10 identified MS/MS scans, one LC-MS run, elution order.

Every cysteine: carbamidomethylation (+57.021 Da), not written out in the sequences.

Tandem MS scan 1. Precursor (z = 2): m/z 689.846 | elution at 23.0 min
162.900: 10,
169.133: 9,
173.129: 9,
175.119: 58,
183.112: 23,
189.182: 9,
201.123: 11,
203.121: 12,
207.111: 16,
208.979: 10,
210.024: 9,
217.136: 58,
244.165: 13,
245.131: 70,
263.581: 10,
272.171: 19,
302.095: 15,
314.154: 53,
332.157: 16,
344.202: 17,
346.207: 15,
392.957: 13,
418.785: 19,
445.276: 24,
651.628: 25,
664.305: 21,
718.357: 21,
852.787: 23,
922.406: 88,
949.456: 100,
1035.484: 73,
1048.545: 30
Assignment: MLVIEECKNSR
Conf.: high
Ions assigned: y1 at 175.119; a2 at 217.136; b2 at 245.131; b3 at 344.202; y7 at 922.406; y8 at 1035.484

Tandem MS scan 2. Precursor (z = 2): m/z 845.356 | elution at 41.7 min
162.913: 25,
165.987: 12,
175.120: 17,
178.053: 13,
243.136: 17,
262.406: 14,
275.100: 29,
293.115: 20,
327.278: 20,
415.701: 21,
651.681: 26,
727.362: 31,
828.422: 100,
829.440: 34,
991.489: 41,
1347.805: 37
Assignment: (+42.01)-SYSGDM(+15.99)YTSSSYRK
Conf.: high
Ions assigned: b2-H2O at 275.100; b2 at 293.115; y6 at 727.362; y7 at 828.422; y8 at 991.489

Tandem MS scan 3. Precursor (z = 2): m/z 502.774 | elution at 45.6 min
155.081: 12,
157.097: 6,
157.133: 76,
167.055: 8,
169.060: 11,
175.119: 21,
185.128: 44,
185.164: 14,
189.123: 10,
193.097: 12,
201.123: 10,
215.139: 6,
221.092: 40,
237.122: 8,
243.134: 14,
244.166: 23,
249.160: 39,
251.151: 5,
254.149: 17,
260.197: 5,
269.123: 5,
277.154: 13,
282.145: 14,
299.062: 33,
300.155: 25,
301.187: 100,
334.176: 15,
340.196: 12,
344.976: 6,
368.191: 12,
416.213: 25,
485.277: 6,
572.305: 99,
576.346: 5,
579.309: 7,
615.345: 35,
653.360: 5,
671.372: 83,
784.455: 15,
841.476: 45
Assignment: YGLVGVDGPK
Conf.: very high
Ions assigned: internal-GP at 155.081; internal-VG at 157.097; a2 at 193.097; b2 at 221.092; y2 at 244.166; y3 at 301.187; b3 at 334.176; y4 at 416.213; y6 at 572.305; y7-H2O at 653.360; y7 at 671.372; y8 at 784.455; y9 at 841.476

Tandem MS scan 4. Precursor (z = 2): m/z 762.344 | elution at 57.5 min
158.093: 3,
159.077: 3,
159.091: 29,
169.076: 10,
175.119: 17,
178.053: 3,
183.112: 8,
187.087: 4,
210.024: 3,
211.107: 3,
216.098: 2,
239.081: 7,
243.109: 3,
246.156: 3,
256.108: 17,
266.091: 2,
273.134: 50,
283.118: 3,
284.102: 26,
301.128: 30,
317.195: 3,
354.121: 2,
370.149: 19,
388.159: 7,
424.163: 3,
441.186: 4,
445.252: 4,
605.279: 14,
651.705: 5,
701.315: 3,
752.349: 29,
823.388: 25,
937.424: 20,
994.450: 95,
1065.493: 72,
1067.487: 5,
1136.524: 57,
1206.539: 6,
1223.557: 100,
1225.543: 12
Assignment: NWSAAGNAFCQAAR
Conf.: very high
Ions assigned: y1-NH3 at 158.093; internal-SA at 159.077; imm W at 159.091; y1 at 175.119; internal-AGN at 243.109; y2 at 246.156; a2 at 273.134; b2-H2O at 283.118; b2-NH3 at 284.102; b2 at 301.128; y3 at 317.195; b3-H2O at 370.149; b3 at 388.159; b4-H2O at 441.186; y4 at 445.252; y5 at 605.279; y6 at 752.349; y7 at 823.388; y8 at 937.424; y9 at 994.450; y10 at 1065.493; y11 at 1136.524; y12-NH3 at 1206.539; y12 at 1223.557

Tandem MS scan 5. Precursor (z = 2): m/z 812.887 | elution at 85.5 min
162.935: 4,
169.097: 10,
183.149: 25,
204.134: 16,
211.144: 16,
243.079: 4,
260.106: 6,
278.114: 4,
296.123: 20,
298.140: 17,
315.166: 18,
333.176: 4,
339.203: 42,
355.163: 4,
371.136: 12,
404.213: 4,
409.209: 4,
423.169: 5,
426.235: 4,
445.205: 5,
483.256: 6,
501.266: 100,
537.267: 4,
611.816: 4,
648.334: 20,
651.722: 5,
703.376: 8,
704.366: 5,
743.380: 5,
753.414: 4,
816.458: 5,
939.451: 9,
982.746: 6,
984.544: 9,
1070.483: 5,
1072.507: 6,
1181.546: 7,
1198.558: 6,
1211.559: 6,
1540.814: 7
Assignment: EAP(+15.99)LQMQYFPAEGK
Conf.: high
Ions assigned: internal-PA at 169.097; y2 at 204.134; internal-QM at 260.106; b3-H2O at 296.123; internal-PAE at 298.140; y3-H2O at 315.166; y3 at 333.176; internal-PAEG at 355.163; y4 at 404.213; b4-H2O at 409.209; internal-MQY at 423.169; internal-AP(+15.99)LQ at 426.235; internal-FPAE at 445.205; y5-H2O at 483.256; y5 at 501.266; b5-H2O at 537.267; y6 at 648.334; y8 at 939.451; y9 at 1070.483; y10-NH3 at 1181.546; y10 at 1198.558

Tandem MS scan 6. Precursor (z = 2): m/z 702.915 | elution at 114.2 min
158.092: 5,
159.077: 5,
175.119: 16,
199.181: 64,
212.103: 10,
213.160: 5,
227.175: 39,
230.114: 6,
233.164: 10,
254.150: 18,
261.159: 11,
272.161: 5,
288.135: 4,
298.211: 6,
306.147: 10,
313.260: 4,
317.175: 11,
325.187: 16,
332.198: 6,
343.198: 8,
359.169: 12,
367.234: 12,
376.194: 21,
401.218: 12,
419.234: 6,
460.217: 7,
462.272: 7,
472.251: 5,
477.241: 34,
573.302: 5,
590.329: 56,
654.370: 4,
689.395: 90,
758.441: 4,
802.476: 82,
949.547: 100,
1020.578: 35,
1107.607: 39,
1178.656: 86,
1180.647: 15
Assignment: ILASAFIVLTGSGR
Conf.: very high
Ions assigned: y1-NH3 at 158.092; internal-AS at 159.077; y1 at 175.119; a2 at 199.181; internal-ASA-H2O at 212.103; internal-IV at 213.160; b2 at 227.175; internal-ASA at 230.114; internal-FI-CO at 233.164; internal-LAS-H2O at 254.150; internal-FI at 261.159; internal-LAS at 272.161; internal-SAF-H2O at 288.135; b3 at 298.211; internal-SAF at 306.147; internal-AFI at 332.198; internal-LASA at 343.198; y4-NH3 at 359.169; b4-H2O at 367.234; y4 at 376.194; y5-NH3 at 460.217; y5 at 477.241; y6-NH3 at 573.302; y6 at 590.329; y7 at 689.395; y8 at 802.476; y9 at 949.547; y10 at 1020.578; y11 at 1107.607; y12 at 1178.656

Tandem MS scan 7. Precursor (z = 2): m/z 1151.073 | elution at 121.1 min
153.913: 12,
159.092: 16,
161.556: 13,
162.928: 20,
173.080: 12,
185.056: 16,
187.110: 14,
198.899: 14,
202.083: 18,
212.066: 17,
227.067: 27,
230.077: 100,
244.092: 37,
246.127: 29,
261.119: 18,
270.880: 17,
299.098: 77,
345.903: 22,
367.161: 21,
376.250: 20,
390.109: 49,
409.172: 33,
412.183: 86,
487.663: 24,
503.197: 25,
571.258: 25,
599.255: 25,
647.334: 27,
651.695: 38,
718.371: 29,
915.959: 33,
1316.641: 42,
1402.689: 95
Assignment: DNCLLLAVSPANSDLANSDALK
Conf.: high
Ions assigned: a2 at 202.083; b2-H2O at 212.066; b2 at 230.077; b3 at 390.109; b4 at 503.197; b5-NH3 at 599.255; y6 at 647.334; y7 at 718.371; y14 at 1402.689

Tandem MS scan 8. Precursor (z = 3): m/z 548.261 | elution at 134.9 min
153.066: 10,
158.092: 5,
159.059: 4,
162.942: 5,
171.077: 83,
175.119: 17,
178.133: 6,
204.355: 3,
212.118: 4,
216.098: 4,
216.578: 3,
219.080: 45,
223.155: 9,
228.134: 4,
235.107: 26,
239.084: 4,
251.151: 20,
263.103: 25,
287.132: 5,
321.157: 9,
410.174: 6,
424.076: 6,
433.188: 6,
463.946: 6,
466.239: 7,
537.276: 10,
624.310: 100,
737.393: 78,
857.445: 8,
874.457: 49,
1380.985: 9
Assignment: DMFDFLHLSAGAYR
Conf.: high
Ions assigned: y1-NH3 at 158.092; y1 at 175.119; internal-SAG at 216.098; a2 at 219.080; internal-LH-CO at 223.155; internal-AY at 235.107; internal-LH at 251.151; internal-FD at 263.103; y2-NH3 at 321.157; internal-FDF at 410.174; y4 at 466.239; y5 at 537.276; y6 at 624.310; y7 at 737.393; y8 at 874.457

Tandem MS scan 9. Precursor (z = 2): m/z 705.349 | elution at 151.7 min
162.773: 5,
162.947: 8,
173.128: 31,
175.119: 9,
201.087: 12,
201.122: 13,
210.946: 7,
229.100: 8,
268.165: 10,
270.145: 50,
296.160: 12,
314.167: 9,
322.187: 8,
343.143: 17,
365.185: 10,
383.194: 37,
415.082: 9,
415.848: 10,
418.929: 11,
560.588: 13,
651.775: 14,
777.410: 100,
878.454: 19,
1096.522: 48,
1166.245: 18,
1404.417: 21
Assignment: (+42.01)-ASLSMTPMNIFR
Conf.: very high
Ions assigned: internal-SL-CO at 173.128; y1 at 175.119; b2 at 201.087; internal-SL at 201.122; internal-PM at 229.100; b3-H2O at 296.160; b3 at 314.167; y2 at 322.187; internal-PMN at 343.143; b4-H2O at 383.194; y6 at 777.410; y7 at 878.454; y9 at 1096.522

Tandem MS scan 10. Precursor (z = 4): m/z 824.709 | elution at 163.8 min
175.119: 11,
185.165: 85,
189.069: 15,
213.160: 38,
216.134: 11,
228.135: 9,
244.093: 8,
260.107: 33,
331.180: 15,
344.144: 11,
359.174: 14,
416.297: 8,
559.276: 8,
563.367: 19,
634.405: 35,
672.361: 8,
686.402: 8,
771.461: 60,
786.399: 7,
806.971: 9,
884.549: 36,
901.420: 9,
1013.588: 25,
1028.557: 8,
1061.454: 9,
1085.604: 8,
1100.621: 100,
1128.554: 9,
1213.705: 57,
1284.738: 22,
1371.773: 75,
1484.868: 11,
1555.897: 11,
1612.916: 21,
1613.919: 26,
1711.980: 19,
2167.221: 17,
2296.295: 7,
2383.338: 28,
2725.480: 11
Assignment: TIMGAVGEAISKIDDLVGGLAALSELHAFKLR
Conf.: high
Ions assigned: y1 at 175.119; internal-LV-CO at 185.165; internal-MG at 189.069; internal-LV at 213.160; internal-SK at 216.134; internal-GAV at 228.135; internal-MGA at 260.107; internal-IDD at 344.144; internal-MGAV at 359.174; y3 at 416.297; y4 at 563.367; y5 at 634.405; y6 at 771.461; y7 at 884.549; y8 at 1013.588; y9 at 1100.621; y10 at 1213.705; y11 at 1284.738

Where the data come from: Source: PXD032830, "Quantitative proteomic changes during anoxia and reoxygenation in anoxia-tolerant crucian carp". The digesting enzyme was trypsin. Acquired on Q Exactive.